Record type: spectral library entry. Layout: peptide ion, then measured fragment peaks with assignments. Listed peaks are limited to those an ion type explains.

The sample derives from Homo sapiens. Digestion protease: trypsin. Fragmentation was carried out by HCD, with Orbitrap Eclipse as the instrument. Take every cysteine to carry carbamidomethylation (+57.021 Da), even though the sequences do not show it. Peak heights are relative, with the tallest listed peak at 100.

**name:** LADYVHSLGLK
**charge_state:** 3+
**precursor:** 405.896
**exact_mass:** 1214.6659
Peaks
86.096 [75] <immonium L/I>
110.071 [48] <immonium H>
129.102 [42] <y1-H2O>
130.086 [34] <y1-NH3>
136.075 [75] <immonium Y>
147.112 [42] <y1>
157.133 [35] <a2>
173.128 [10] <int. SL-CO>
185.128 [23] <b2>
187.070 [7] <int. AD>
201.123 [9] <int. SL>
225.098 [12] <int. HS>
258.146 [8] <int. SLG>
260.197 [17] <y2>
317.219 [10] <y3>
327.700 [12] <y6^2+>
350.136 [11] <int. ADY>
377.235 [7] <y7^2+>
395.204 [8] <int. HSLG>
430.302 [9] <y4>
458.766 [10] <y8^2+>
516.281 [91] <y9^2+>
517.334 [17] <y5>
551.799 [100] <y10^2+>
654.393 [32] <y6>
753.460 [13] <y7>
Est. probability: 99%

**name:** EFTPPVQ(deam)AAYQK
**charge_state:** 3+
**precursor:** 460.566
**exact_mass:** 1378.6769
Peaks
102.055 [35] <a1>
120.081 [99] <immonium F>
129.102 [48] <y1-H2O>
130.086 [41] <y1-NH3>
136.076 [100] <immonium Y>
147.113 [43] <y1>
249.123 [25] <a2>
257.161 [23] <y2-H2O>
258.145 [40] <y2-NH3>
259.108 [22] <b2-H2O>
275.172 [21] <y2>
294.181 [32] <int. PPV>
360.156 [39] <b3-H2O>
423.225 [31] <int. PPVQ(deam)>
438.235 [48] <y3>
501.767 [76] <y9^2+>
509.269 [60] <y4>
552.290 [23] <y10^2+>
572.270 [36] <b5>
580.308 [80] <y5>
671.339 [24] <b6>
709.350 [88] <y6>
Est. probability: 99%

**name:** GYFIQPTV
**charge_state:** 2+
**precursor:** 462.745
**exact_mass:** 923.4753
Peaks
84.044 [19] <immonium Q-NH3>
86.096 [47] <immonium L/I>
101.070 [12] <immonium Q>
118.086 [17] <y1>
120.080 [92] <immonium F>
136.075 [76] <immonium Y>
171.112 [15] <int. PT-CO>
181.096 [5] <int. PT-H2O>
193.096 [100] <a2>
199.107 [19] <int. PT>
201.123 [11] <y2-H2O>
219.133 [16] <y2>
221.091 [23] <b2>
233.164 [19] <int. FI-CO>
242.149 [6] <int. IQ>
261.158 [7] <int. FI>
298.175 [11] <y3-H2O>
316.186 [68] <y3>
368.160 [37] <b3>
389.218 [15] <int. FIQ>
426.233 [12] <y4-H2O>
444.244 [15] <y4>
453.247 [6] <a4>
453.735 [4] <p-H2O^2+>
481.244 [15] <b4>
581.307 [4] <a5>
609.302 [11] <b5>
686.385 [7] <y6-H2O>
704.395 [7] <y6>
807.405 [5] <b7>
Est. probability: 99%